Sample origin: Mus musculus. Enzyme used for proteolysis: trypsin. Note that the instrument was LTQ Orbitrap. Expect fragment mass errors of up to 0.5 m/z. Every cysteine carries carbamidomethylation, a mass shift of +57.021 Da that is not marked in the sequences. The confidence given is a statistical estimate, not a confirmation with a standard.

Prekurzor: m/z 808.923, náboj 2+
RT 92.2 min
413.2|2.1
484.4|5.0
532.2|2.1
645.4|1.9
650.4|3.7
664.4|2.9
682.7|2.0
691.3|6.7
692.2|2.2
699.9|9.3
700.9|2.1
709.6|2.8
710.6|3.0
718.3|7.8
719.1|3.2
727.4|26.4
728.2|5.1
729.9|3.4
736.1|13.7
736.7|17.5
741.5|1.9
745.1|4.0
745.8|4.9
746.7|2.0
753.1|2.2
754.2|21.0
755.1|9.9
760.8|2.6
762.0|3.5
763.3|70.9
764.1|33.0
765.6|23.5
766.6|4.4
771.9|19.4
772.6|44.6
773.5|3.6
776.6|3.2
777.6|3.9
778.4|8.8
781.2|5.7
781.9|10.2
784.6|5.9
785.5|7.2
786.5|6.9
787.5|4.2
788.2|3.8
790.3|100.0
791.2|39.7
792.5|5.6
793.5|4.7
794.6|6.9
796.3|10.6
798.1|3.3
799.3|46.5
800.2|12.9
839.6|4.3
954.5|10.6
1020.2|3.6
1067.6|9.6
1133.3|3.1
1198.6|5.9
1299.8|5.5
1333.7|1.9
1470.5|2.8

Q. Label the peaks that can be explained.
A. 413.2 [y3], 484.4 [y4], 710.6 [y6], 839.6 [y7], 954.5 [y8], 1067.6 [y9], 1198.6 [y10], 1299.8 [y11], 650.4 [y11 2+], 699.9 [y12 2+], 778.4 [b7], 1333.7 [b12], 736.1 [b13 2+], 532.2 [b5-H2O], 645.4 [b6-H2O]

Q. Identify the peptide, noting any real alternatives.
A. AFVTMLDELLAEHK
Match confidence: near certain
Alternative assignments: none

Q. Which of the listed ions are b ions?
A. b7, b12 and b13.

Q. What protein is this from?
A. Cytochrome P450 (Cyp2d22, Q9JKY7), residues 249 to 262.

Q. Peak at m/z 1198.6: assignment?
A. You are looking at y10 at m/z 1198.6, which corresponds to the last 10 residues (MLDELLAEHK), charge 1+.

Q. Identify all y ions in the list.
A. y3, y4, y6, y7, y8, y9, y10, y11 and y12.